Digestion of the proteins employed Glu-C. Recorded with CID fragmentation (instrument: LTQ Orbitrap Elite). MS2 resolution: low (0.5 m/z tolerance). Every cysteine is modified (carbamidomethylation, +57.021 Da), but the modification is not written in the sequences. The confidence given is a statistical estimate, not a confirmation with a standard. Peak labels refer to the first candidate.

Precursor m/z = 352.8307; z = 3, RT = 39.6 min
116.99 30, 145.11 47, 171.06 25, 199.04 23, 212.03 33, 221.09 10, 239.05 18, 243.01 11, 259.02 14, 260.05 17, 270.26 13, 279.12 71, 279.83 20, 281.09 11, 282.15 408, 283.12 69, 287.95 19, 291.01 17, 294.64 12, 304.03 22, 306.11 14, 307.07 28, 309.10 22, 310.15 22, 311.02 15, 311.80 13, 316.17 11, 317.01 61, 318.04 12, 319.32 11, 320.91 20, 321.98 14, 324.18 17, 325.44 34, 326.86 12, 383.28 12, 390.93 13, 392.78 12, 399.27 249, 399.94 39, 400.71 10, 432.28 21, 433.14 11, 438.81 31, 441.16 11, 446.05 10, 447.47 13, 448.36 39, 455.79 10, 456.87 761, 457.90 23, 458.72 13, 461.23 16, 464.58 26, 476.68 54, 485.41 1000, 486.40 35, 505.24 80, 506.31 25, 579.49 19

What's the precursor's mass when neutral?
1055.470 Da, where the mass equals 3 times (m/z − 1.00728).

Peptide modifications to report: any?
None.

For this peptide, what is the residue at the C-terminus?
Glutamate, symbol E.

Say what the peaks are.
| m/z | ion |
|---|---|
| 432.28 | y3 |
| 399.27 | y6++ |
| 456.87 | y7++ |
| 485.41 | y8++ |
| 145.11 | b2 |
| 116.99 | a2 |

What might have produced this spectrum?
1) SGDSMFKRE: confident, 99%

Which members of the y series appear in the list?
y3, y6, y7 and y8.

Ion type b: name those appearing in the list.
b2.

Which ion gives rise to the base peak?
Peak at m/z 485.41, assigned y8++: the last 8 residues (GDSMFKRE), charge 2+.